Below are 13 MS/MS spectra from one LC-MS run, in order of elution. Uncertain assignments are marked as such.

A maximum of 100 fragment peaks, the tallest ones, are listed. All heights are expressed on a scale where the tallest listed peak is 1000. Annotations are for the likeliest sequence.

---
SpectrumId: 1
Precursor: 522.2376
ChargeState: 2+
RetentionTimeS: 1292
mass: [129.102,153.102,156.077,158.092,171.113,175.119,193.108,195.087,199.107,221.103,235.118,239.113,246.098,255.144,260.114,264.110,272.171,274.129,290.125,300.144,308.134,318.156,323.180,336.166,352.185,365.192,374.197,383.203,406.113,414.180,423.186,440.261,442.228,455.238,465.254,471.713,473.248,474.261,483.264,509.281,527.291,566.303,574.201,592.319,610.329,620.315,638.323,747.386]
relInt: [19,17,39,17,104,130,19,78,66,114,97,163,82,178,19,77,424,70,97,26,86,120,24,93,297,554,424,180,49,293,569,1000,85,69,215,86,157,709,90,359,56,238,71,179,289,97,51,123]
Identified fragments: 175.119 = y1 +R | 272.171 = y2 +P | 440.261 = y4 +PA | 423.186 = y7++ +HTS(+79.97) | 471.713 = y8++ +P | 199.107 = b2 +TP | 336.166 = b3 +H | 158.092 = y1-NH3 | 255.144 = y2-NH3 | 509.281 = y5-H3PO4 | 610.329 = y6-H3PO4 | 747.386 = y7-H3PO4 | 374.197 = y7-H3PO4++ | 414.180 = y7-H2O++ | 318.156 = b3-H2O | 171.113 = a2 | 473.248 = precursor-H3PO4++ | 221.103 = int HT-H2O | 235.118 = int PH | 239.113 = int HT | 406.113 = int HTS(+79.97)
Likeliest peptide: TPHTS(+79.97)PAPR
Estimated probability: 0.55
Close rivals: TPHT(+79.97)SPAPR (0.45)
Too few site-determining ions to place the modification firmly.
Observed mass: 1042.461 Da

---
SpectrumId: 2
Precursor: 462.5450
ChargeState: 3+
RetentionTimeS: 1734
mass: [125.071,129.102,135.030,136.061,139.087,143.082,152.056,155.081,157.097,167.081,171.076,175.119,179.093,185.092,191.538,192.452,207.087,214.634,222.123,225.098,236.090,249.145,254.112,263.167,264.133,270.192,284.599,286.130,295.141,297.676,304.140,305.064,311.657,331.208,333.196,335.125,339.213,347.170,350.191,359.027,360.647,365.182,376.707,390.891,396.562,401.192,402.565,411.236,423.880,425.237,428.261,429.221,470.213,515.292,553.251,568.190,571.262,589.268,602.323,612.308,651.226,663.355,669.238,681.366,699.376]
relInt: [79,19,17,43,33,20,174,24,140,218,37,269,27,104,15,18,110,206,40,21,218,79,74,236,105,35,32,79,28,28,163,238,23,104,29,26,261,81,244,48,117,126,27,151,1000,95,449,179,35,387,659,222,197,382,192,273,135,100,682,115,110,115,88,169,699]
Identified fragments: 175.119 = y1 +R | 331.208 = y3 +GV | 428.261 = y4 +P | 214.634 = y4++ | 515.292 = y5 +S | 602.323 = y6 +S | 699.376 = y7 +P | 350.191 = y7++ | 305.064 = b2 +HS(+79.97) | 411.236 = y4-NH3 | 249.145 = y5-H2O++ | 681.366 = y7-H2O | 207.087 = b2-H3PO4 | 304.140 = b3-H3PO4 | 401.192 = b4-H3PO4 | 568.190 = b5-H2O | 284.599 = b5-H2O++ | 589.268 = b6-H3PO4 | 669.238 = b6-H2O | 295.141 = b6-H3PO4++ | 335.125 = b6-H2O++ | 129.102 = int GV-CO | 155.081 = int PG | 157.097 = int GV | 167.081 = int PS-H2O | 185.092 = int PS
Likeliest peptide: HS(+79.97)PPSTPSSPGVR
Estimated probability: 0.95
Close rivals: none
Observed mass: 1384.613 Da
Termini: one end was not made by the enzyme
Order not shown by the fragments: H1-S2, P3-T6, G11-V12

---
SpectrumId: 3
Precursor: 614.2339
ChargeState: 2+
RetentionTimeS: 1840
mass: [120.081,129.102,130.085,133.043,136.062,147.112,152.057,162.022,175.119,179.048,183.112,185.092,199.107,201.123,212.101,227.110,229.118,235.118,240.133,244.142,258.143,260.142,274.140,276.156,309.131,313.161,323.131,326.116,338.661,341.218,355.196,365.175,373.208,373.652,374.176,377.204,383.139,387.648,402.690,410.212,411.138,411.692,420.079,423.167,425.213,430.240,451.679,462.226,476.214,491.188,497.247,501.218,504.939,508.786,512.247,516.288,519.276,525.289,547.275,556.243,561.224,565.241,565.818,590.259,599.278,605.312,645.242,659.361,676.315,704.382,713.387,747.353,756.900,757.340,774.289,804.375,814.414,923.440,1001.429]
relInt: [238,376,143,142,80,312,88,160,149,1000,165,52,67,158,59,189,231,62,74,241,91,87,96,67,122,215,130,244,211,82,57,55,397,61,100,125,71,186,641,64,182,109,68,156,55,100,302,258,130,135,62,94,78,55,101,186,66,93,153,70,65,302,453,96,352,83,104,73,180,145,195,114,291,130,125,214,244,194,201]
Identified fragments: 179.048 = y1 +C(+57.02) | 326.116 = y2 +F | 383.139 = y3 +G | 244.142 = b2 +SR | 411.138 = b3 +S(+79.97) | 645.242 = b5 +PH | 323.131 = b5++ | 774.289 = b6 +E | 387.648 = b6++ | 423.167 = b7++ +A | 451.679 = b8++ +G | 227.110 = b2-NH3 | 313.161 = b3-H3PO4 | 410.212 = b4-H3PO4 | 547.275 = b5-H3PO4 | 274.140 = b5-H3PO4++ | 676.315 = b6-H3PO4 | 338.661 = b6-H3PO4++ | 747.353 = b7-H3PO4 | 374.176 = b7-H3PO4++ | 804.375 = b8-H3PO4 | 402.690 = b8-H3PO4++ | 565.241 = precursor-H3PO4++ | 235.118 = int PH | 120.081 = imm(F) | 133.043 = imm(C(cam))
Likeliest peptide: SRS(+79.97)PHEAGFC(+57.02)
Estimated probability: 0.98
Close rivals: none
Observed mass: 1226.453 Da
Termini: one end was not made by the enzyme
Order not shown by the fragments: S1-R2, P4-H5

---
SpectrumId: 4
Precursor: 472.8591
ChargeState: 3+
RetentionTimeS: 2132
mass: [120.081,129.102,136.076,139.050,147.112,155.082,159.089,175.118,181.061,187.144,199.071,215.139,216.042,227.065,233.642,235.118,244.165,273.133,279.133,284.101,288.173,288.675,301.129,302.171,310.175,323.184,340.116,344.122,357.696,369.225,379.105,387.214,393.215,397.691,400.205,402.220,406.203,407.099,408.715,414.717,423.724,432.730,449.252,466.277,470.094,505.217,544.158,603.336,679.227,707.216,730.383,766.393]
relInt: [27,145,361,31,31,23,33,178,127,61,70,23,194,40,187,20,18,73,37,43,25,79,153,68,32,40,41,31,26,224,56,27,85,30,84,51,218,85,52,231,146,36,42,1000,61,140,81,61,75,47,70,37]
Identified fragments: 175.118 = y1 +R | 369.225 = y3 +PP | 466.277 = y4 +P | 233.642 = y4++ | 603.336 = y5 +H | 302.171 = y5++ | 766.393 = y6 +Y | 505.217 = y7++ +Y(+79.97) | 449.252 = y4-NH3 | 227.065 = b2-H2O | 235.118 = int HP | 273.133 = int YH-CO | 301.129 = int YH | 379.105 = int YY(+79.97)-CO | 407.099 = int YY(+79.97) | 544.158 = int Y(+79.97)YH | 136.076 = imm(Y) | 216.042 = imm(Y(ph))
Likeliest peptide: EDYY(+79.97)YHPPPR
Estimated probability: 0.45
Close rivals: EDY(+79.97)YYHPPPR (0.40); EDYYY(+79.97)HPPPR (0.10)
Too few site-determining ions to place the modification firmly.
Observed mass: 1415.555 Da

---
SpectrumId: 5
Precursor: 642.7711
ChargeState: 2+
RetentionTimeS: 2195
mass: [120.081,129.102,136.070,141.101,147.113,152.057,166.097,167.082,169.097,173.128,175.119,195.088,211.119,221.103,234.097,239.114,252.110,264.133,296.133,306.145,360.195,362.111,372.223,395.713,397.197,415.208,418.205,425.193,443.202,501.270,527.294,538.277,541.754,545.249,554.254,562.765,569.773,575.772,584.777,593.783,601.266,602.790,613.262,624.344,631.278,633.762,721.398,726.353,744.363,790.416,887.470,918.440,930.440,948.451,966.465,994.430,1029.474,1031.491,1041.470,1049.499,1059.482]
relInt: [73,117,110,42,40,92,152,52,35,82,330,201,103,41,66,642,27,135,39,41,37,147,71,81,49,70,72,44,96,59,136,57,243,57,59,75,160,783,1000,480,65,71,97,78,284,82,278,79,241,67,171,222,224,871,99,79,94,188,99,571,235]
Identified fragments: 175.119 = y1 +R | 418.205 = y3 +QD | 239.114 = b2 +HT | 296.133 = b3 +G | 443.202 = b4 +F | 631.278 = y6-H3PO4 | 744.363 = y7-H3PO4 | 948.451 = y9-H3PO4 | 1049.499 = y10-H3PO4 | 221.103 = b2-H2O | 425.193 = b4-H2O | 538.277 = b5-H2O | 211.119 = a2 | 415.208 = a4 | 593.783 = precursor-H3PO4++ | 633.762 = precursor-H2O++ | 306.145 = int TGF | 120.081 = imm(F)
Likeliest peptide: HTGFLGS(+79.97)SQDR
Estimated probability: 0.50
Close rivals: HTGFLGSS(+79.97)QDR (0.50)
Too few site-determining ions to place the modification firmly.
Observed mass: 1283.528 Da

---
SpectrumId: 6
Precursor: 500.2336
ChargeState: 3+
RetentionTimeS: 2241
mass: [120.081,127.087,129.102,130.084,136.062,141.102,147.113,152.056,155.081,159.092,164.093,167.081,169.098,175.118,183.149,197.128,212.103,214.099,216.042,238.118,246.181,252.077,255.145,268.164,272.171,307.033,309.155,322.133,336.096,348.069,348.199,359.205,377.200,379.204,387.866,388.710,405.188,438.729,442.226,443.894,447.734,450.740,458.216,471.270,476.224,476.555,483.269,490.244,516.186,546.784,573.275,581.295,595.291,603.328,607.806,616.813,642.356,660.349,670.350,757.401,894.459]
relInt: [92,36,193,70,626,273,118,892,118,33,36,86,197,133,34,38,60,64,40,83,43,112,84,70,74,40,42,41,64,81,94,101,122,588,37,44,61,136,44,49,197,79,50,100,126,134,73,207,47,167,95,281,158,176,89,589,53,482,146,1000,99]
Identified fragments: 175.118 = y1 +R | 272.171 = y2 +P | 359.205 = y3 +S | 490.244 = y4 +M | 603.328 = y5 +L | 660.349 = y6 +G | 757.401 = y7 +P | 379.204 = y7++ | 894.459 = y8 +H | 447.734 = y8++ | 546.784 = y10++ +PT | 476.555 = y13+++ +PAS(+79.97) | 169.098 = b2 +AP | 255.145 = y2-NH3 | 438.729 = y8-H2O++ | 581.295 = y11-H3PO4++ | 616.813 = y12-H3PO4++ | 309.155 = b4-H3PO4 | 141.102 = a2 | 127.087 = int PG-CO | 155.081 = int PG | 268.164 = int PGL | 336.096 = int PAS(+79.97)
Likeliest peptide: APAS(+79.97)PTHPGLMSPR
Estimated probability: 0.99
Close rivals: none
Observed mass: 1497.679 Da
Termini: one end was not made by the enzyme
Order not shown by the fragments: A3-S4, P5-T6

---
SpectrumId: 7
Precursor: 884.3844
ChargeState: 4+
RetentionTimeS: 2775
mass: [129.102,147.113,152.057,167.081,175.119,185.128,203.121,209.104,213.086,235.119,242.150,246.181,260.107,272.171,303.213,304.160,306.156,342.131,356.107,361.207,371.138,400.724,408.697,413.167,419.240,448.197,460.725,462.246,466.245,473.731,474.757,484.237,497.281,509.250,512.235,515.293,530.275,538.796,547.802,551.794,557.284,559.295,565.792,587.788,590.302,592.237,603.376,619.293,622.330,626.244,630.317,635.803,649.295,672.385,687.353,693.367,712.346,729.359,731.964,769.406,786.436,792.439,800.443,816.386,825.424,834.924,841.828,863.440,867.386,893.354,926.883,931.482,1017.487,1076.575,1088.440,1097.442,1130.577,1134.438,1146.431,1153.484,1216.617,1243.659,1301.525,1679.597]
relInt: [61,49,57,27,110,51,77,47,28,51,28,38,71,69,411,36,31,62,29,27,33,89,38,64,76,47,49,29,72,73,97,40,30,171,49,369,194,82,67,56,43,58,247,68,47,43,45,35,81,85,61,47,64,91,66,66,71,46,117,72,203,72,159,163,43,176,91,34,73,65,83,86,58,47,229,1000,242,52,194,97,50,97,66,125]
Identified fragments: 175.119 = y1 +R | 303.213 = y2 +K | 515.293 = y4 +PD | 630.317 = y5 +D | 816.386 = y7 +GE | 408.697 = y7++ | 1146.431 = y20++ | 419.240 = b4 | 672.385 = b7 +PGV | 800.443 = b8 +Q | 400.724 = b8++ | 931.482 = b9 +M | 466.245 = b9++ | 530.275 = b10++ +Q | 1130.577 = b11 +A | 565.792 = b11++ | 1243.659 = b12 +I | 622.330 = b12++ | 497.281 = y4-H2O | 1301.525 = y12-H3PO4 | 841.828 = y15-H3PO4++ | 926.883 = y17-H3PO4++ | 1097.442 = y20-H3PO4++ | 557.284 = b11-NH3++ | 185.128 = int AI | 209.104 = int HA | 213.086 = int DP | 235.119 = int PH | 260.107 = int QM | 306.156 = int PHA | 342.131 = int PED | 413.167 = int PEDA | 512.235 = int PEDAV | 559.295 = int PHAPGV | 649.295 = int PEDAVH
Likeliest peptide: LPHAPGVQMQAIPEDAVHEDS(+79.97)GDEDGEDPDKR
Estimated probability: 0.90
Close rivals: none
Observed mass: 3533.508 Da
Termini: one end was not made by the enzyme
Order not shown by the fragments: L1-A4, P5-V7, P13-D25, G26-E27, P29-D30

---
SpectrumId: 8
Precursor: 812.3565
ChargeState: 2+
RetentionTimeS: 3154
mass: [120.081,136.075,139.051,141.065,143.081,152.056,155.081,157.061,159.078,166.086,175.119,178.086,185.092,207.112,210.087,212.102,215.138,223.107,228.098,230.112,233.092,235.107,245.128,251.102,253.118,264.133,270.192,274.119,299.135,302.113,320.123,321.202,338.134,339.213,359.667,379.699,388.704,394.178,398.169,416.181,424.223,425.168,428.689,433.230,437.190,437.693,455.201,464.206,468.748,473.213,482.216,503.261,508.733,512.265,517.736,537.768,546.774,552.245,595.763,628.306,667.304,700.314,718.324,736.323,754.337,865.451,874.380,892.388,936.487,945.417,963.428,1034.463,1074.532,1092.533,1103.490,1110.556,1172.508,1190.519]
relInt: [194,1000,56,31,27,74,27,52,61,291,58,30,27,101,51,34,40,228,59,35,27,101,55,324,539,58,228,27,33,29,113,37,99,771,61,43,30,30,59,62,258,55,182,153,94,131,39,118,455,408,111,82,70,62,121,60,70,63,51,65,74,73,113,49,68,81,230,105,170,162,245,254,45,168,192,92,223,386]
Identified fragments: 166.086 = y1 +F | 253.118 = y2 +S | 416.181 = y3 +Y | 270.192 = b2 +RL | 437.190 = b3 +S(+79.97) | 718.324 = b6 +PPS | 892.388 = b8 +SS | 963.428 = b9 +A | 482.216 = b9++ | 1034.463 = b10 +A | 517.736 = b10++ | 235.107 = y2-H2O | 398.169 = y3-H2O | 339.213 = b3-H3PO4 | 700.314 = b6-H2O | 394.178 = b7-H2O++ | 874.380 = b8-H2O | 437.693 = b8-H2O++ | 865.451 = b9-H3PO4 | 945.417 = b9-H2O | 433.230 = b9-H3PO4++ | 473.213 = b9-H2O++ | 936.487 = b10-H3PO4 | 468.748 = b10-H3PO4++ | 508.733 = b10-H2O++ | 1103.490 = b11-H2O | 512.265 = b11-H3PO4++ | 552.245 = b11-H2O++ | 1110.556 = b12-H3PO4 | 1190.519 = b12-H2O | 595.763 = b12-H2O++ | 143.081 = int AA | 185.092 = int PS | 212.102 = int SAA-H2O | 223.107 = int SY-CO | 230.112 = int SAA | 233.092 = int SY-H2O | 251.102 = int SY | 320.123 = int SSY-H2O | 338.134 = int SSY | 425.168 = int SSYS | 120.081 = imm(F) | 136.075 = imm(Y)
Likeliest peptide: RLS(+79.97)PPSSSAASSYSF
Estimated probability: 0.99
Close rivals: none
Observed mass: 1622.698 Da
Termini: one end was not made by the enzyme
Order not shown by the fragments: R1-L2, P4-S6

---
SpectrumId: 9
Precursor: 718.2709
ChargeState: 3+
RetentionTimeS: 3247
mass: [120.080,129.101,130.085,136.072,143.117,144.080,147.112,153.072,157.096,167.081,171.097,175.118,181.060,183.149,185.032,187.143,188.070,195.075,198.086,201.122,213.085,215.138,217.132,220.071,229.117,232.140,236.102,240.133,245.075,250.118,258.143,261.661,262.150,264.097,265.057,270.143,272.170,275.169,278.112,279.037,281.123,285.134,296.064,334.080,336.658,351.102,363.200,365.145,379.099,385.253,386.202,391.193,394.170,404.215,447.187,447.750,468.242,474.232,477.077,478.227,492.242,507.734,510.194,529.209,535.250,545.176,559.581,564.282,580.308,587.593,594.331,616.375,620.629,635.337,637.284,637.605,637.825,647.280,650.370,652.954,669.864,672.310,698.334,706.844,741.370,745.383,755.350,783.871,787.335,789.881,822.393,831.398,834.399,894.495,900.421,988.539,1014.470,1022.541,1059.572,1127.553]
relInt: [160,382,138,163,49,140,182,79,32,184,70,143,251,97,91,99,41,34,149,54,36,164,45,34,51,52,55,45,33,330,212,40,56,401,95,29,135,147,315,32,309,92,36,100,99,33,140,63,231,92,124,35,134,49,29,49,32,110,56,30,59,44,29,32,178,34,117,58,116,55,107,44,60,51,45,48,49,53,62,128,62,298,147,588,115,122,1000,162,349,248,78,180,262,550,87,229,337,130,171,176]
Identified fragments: 147.112 = y1 +K | 275.169 = y2 +Q | 404.215 = y3 +E | 535.250 = y4 +M | 672.310 = y5 +H | 336.658 = y5++ | 787.335 = y6 +D | 394.170 = y6++ | 900.421 = y7 +I | 1014.470 = y8 +N | 507.734 = y8++ | 1127.553 = y9 +L | 564.282 = y9++ | 706.844 = y12++ +PST | 559.581 = y14+++ +PS(+79.97) | 296.064 = b2 +S(+79.97)Q | 477.077 = b3 +T(+79.97) | 129.101 = y1-H2O | 130.085 = y1-NH3 | 258.143 = y2-NH3 | 386.202 = y3-H2O | 698.334 = y12-NH3++ | 789.881 = y14-H3PO4++ | 198.086 = b2-H3PO4 | 279.037 = b2-NH3 | 379.099 = b3-H3PO4
Likeliest peptide: S(+79.97)QT(+79.97)PS(+79.97)PSTLNIDHMEQK
Estimated probability: 0.98
Close rivals: none
Observed mass: 2151.791 Da
Order not shown by the fragments: S1-Q2, P4-S5, P6-T8

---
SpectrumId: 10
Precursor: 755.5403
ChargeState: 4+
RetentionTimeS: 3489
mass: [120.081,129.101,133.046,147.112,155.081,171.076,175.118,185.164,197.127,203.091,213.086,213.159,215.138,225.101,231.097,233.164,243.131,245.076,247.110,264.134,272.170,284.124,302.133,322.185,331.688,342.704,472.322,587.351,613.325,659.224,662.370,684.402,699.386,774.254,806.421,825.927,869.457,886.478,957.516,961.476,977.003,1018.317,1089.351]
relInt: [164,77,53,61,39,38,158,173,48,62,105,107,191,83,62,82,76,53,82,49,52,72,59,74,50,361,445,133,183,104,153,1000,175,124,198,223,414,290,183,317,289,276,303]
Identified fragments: 175.118 = y1 +R | 472.322 = y4 +ILA | 587.351 = y5 +D | 684.402 = y6 +P | 342.704 = y6++ | 886.478 = y8 +MA | 957.516 = y9 +A | 225.101 = b2 +HS | 659.224 = b6 | 774.254 = b7 +D | 1018.317 = b9 +ED | 1089.351 = b10 +A | 869.457 = y8-NH3 | 213.086 = int PD | 231.097 = int TE | 245.076 = int DE | 284.124 = int APD | 302.133 = int TEA
Likeliest peptide: HSMMGDDEDAC(+57.02)S(+79.97)DTEATEAMAPDILAR
Estimated probability: 0.45
Close rivals: HSMMGDDEDAC(+57.02)SDTEAT(+79.97)EAMAPDILAR (0.25); HSMMGDDEDAC(+57.02)SDT(+79.97)EATEAMAPDILAR (0.20)
Too few site-determining ions to place the modification firmly.
Observed mass: 3018.132 Da

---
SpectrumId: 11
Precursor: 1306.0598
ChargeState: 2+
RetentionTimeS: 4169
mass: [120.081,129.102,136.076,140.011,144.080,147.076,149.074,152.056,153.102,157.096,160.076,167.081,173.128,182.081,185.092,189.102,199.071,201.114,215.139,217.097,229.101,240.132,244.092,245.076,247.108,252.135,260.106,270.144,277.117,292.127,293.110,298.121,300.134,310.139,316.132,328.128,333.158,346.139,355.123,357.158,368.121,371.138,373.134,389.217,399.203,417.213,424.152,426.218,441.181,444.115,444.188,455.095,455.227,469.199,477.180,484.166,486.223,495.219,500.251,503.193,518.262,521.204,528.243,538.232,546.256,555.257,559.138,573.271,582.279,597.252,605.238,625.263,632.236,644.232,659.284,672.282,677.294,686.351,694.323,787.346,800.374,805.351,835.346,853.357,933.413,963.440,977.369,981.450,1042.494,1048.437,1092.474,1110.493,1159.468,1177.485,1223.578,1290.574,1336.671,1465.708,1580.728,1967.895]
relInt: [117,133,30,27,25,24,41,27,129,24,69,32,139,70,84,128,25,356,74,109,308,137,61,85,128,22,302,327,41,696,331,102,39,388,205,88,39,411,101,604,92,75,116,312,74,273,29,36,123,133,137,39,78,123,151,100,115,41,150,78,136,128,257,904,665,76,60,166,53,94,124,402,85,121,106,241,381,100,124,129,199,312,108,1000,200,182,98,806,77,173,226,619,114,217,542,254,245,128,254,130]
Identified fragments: 182.081 = y1 +Y | 310.139 = y2 +Q | 441.181 = y3 +M | 538.232 = y4 +P | 625.263 = y5 +S | 853.357 = y7 +PM | 981.450 = y8 +K | 1110.493 = y9 +E | 1223.578 = y10 +I | 1336.671 = y11 +L | 1465.708 = y12 +E | 1580.728 = y13 +D | 1967.895 = y16 +MQQ | 368.121 = b3 +S(+79.97)LS | 644.232 = b5 +FE | 292.127 = y2-H2O | 293.110 = y2-NH3 | 424.152 = y3-NH3 | 521.204 = y4-NH3 | 835.346 = y7-H2O | 963.440 = y8-H2O | 1092.474 = y9-H2O | 270.144 = b3-H3PO4 | 417.213 = b4-H3PO4 | 546.256 = b5-H3PO4 | 677.294 = b6-H3PO4 | 805.351 = b7-H3PO4 | 933.413 = b8-H3PO4 | 1048.437 = b9-H3PO4 | 1177.485 = b10-H3PO4 | 1290.574 = b11-H3PO4 | 140.011 = a1 | 157.096 = int SP-CO | 167.081 = int SP-H2O | 185.092 = int SP | 229.101 = int PM | 244.092 = int QD | 245.076 = int DE | 260.106 = int MQ | 277.117 = int FE | 298.121 = int PMS-H2O | 316.132 = int PMS | 355.123 = int QDE-H2O | 357.158 = int PMQ | 373.134 = int QDE | 444.188 = int SPMQ | 503.193 = int MQQD | 672.282 = int PMSPMQ | 120.081 = imm(F) | 136.076 = imm(Y)
Likeliest peptide: S(+79.97)LSFEMQQDELIEKPMSPMQY
Estimated probability: 0.50
Close rivals: SLS(+79.97)FEMQQDELIEKPMSPMQY (0.45)
Too few site-determining ions to place the modification firmly.
Observed mass: 2610.105 Da

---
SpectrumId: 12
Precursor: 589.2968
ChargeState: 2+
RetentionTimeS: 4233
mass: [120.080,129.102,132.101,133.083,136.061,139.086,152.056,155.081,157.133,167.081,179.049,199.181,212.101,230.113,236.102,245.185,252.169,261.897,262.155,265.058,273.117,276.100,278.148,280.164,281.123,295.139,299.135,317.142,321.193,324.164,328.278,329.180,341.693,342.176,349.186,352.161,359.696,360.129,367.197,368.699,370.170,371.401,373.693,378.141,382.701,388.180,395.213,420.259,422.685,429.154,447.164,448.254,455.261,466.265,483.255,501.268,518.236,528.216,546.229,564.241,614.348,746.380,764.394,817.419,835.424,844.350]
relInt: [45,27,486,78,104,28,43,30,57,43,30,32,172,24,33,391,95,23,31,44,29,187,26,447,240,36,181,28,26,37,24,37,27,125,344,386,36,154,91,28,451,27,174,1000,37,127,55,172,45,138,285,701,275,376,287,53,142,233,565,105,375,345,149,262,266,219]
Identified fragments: 132.101 = y1 +I | 245.185 = y2 +L | 614.348 = y7 | 265.058 = b2 +S(+79.97)P | 378.141 = b3 +I | 564.241 = b5 +SV | 167.081 = b2-H3PO4 | 280.164 = b3-H3PO4 | 360.129 = b3-H2O | 367.197 = b4-H3PO4 | 447.164 = b4-H2O | 466.265 = b5-H3PO4 | 546.229 = b5-H2O | 764.394 = b9-H3PO4 | 844.350 = b9-H2O | 835.424 = b10-H3PO4 | 155.081 = int PG | 212.101 = int PGG | 273.117 = int GGSA | 299.135 = int PGGS | 329.180 = int GSAL | 370.170 = int PGGSA | 483.255 = int PGGSAL
Likeliest peptide: S(+79.97)PISVPGGSALI
Estimated probability: 0.99
Close rivals: none
Observed mass: 1176.579 Da
Termini: one end was not made by the enzyme
Order not shown by the fragments: S1-P2, S4-V5, P6-A10

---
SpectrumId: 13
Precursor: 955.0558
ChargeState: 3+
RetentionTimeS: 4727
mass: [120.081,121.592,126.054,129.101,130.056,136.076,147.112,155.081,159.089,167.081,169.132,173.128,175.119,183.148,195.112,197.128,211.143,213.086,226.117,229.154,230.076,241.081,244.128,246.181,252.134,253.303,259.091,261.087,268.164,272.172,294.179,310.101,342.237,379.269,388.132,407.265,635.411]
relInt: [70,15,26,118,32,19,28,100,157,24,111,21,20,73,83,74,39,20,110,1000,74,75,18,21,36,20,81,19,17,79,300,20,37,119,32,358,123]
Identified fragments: 229.154 = y2 +PI | 342.237 = y3 +L | 635.411 = y6 +PPV | 230.076 = b2 +DN | 211.143 = y2-H2O | 294.179 = int PPV | 407.265 = int PPVL | 159.089 = imm(W)
Likeliest peptide: DNMEEDNVEES(+79.97)EEEGPWEPPVLPI
Estimated probability: 0.60
Close rivals: none
Observed mass: 2862.146 Da

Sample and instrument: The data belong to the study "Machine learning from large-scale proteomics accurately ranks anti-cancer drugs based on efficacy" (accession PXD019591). The sample originates from Homo sapiens. Sample details: material: cancer cell line. Protease: trypsin. MS used: Q Exactive Plus.